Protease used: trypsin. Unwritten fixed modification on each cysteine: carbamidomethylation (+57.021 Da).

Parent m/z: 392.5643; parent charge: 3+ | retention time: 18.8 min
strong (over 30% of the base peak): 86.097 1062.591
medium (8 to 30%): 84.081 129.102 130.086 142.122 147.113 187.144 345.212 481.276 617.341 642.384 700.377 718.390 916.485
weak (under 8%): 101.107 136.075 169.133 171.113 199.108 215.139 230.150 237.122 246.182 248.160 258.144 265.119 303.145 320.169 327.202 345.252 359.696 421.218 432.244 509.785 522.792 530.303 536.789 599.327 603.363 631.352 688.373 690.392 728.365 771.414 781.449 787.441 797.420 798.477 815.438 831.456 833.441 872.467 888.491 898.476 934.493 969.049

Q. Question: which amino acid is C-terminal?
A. K (lysine).

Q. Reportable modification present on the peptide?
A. No, nothing to report.

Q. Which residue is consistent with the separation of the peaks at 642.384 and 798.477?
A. The separation is 156.093, consistent with arginine (R) at residue mass 156.101.

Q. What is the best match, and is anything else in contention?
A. ITYRPLSPTK [confident]

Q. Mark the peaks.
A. 84.081 -> imm. K-NH3, 86.097 -> imm. L/I, 101.107 -> imm. K, 129.102 -> y1-H2O, 130.086 -> y1-NH3, 136.075 -> imm. Y, 147.113 -> y1, 171.113 -> internal PT-CO, 187.144 -> a2, 199.108 -> internal PT, 215.139 -> b2, 230.150 -> y2-H2O, 237.122 -> internal TY-CO, 248.160 -> y2, 265.119 -> internal TY, 320.169 -> internal YR, 327.202 -> y3-H2O, 345.212 -> y3, 421.218 -> internal TYR, 432.244 -> y4, 481.276 -> y8^2, 522.792 -> y9-H2O^2, 530.303 -> internal YRPL, 603.363 -> a5, 631.352 -> b5, 642.384 -> y6, 781.449 -> y7-NH3, 798.477 -> y7, 1062.591 -> y9

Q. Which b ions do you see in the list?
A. b2 and b5.

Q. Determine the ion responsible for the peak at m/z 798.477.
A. What appears at m/z 798.477 is y7, namely the last 7 residues (RPLSPTK), charge 1+.